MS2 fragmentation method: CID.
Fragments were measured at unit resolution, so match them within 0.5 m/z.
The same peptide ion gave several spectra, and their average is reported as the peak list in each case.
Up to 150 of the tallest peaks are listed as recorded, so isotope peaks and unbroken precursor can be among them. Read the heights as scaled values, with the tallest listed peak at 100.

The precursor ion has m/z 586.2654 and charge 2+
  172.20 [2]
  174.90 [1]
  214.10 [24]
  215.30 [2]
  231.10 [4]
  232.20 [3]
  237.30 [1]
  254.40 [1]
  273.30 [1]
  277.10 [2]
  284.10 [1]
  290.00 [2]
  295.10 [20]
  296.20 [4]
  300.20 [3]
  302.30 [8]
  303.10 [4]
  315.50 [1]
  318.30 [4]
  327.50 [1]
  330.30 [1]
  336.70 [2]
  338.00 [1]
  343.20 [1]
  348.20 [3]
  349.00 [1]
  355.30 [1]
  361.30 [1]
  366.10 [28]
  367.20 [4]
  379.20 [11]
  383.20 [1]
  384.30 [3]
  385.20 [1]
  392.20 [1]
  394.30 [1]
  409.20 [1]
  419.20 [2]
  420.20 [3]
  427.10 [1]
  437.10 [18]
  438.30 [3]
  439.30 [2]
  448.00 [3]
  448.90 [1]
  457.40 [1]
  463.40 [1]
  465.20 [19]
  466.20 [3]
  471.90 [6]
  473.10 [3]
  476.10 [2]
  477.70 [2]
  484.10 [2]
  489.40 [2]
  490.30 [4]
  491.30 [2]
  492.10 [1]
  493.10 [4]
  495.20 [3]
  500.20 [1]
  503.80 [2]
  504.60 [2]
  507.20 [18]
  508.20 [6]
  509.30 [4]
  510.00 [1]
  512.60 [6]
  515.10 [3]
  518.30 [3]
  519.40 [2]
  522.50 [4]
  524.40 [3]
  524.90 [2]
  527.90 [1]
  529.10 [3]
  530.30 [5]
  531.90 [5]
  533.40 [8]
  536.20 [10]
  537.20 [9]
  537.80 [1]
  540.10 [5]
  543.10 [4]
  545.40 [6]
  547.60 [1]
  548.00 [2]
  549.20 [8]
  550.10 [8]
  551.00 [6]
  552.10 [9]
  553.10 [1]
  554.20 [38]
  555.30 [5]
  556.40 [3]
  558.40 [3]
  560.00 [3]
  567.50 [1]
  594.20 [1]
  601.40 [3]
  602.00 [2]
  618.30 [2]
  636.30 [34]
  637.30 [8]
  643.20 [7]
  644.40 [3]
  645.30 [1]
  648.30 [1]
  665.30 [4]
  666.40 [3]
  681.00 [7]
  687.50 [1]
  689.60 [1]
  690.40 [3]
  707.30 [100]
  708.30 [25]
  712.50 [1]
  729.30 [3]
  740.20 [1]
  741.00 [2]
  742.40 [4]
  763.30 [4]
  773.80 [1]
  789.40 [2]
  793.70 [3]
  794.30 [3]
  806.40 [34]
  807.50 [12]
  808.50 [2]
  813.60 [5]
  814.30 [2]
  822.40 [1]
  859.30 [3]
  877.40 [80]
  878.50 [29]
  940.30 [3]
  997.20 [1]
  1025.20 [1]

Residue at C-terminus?
R = arginine.

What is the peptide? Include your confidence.
  FM[Oxidation]AVAEQM[Oxidation]GR (prob. 99%)

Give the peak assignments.
* 214.10 = y2-H2O
* 295.10 = b2
* 348.20 = b3-H2O
* 366.10 = b3
* 367.20 = b3 isotope
* 379.20 = y3
* 437.10 = a4
* 465.20 = b4
* 466.20 = b4 isotope
* 507.20 = y4
* 518.30 = b5-H2O
* 536.20 = b5
* 636.30 = y5
* 637.30 = y5 isotope
* 665.30 = b6
* 707.30 = y6
* 708.30 = y6 isotope
* 806.40 = y7
* 807.50 = y7 isotope
* 877.40 = y8
* 878.50 = y8 isotope
* 940.30 = b8